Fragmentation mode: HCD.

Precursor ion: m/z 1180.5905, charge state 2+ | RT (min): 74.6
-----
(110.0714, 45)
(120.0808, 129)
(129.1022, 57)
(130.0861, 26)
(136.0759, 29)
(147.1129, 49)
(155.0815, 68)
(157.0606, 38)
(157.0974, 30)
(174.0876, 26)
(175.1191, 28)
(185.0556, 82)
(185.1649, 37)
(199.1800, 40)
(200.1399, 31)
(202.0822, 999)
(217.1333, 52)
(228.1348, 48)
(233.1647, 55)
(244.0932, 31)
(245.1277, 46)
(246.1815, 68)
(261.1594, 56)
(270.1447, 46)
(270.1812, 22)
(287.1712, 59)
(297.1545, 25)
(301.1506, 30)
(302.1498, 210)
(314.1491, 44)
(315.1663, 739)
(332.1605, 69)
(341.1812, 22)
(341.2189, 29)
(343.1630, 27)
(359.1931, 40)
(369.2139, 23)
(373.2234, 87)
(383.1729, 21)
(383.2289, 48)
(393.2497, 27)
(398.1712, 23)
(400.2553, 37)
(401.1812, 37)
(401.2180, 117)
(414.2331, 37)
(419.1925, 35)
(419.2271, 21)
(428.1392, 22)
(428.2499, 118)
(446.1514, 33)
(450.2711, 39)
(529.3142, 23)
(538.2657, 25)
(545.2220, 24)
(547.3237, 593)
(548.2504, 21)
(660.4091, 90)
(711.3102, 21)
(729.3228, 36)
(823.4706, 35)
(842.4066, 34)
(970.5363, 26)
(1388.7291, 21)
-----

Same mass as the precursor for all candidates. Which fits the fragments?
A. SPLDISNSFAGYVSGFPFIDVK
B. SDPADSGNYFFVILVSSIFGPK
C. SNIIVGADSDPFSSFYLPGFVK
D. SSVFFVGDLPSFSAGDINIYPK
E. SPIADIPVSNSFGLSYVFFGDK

Option: C; peptide: SNIIVGADSDPFSSFYLPGFVK.

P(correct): 0.99
Marked peaks: 202.0822 is b2+, 315.1663 is b3+, 547.3237 is y5+, 302.1498 is internal PGF, 120.0808 is F immonium, 428.2499 is b4+, 401.2180 is internal PGFV, 660.4091 is y6+, 185.0556 is b2-NH3+, 332.1605 is internal PFS, 155.0815 is internal PG, 246.1815 is y2+, 287.1712 is a3+, 129.1022 is y1-H2O+, 217.1333 is internal PF-CO, 147.1129 is y1+, 228.1348 is internal NI, 245.1277 is internal PF, 314.1491 is internal PFS-H2O, 450.2711 is y4+, 400.2553 is a4+, 729.3228 is internal PFSSFY, 419.1925 is internal PFSS, 823.4706 is y7+, 244.0932 is internal GAD, 200.1399 is internal NI-CO, 157.0974 is internal VG, 136.0759 is Y immonium, 341.2189 is internal NII, 343.1630 is internal VGAD, 393.2497 is y3+, 174.0876 is a2+, 130.0861 is y1-NH3+, 970.5363 is y8+, 297.1545 is b3-H2O+, 398.1712 is internal SFY, 270.1812 is internal IVG, 1388.7291 is y12+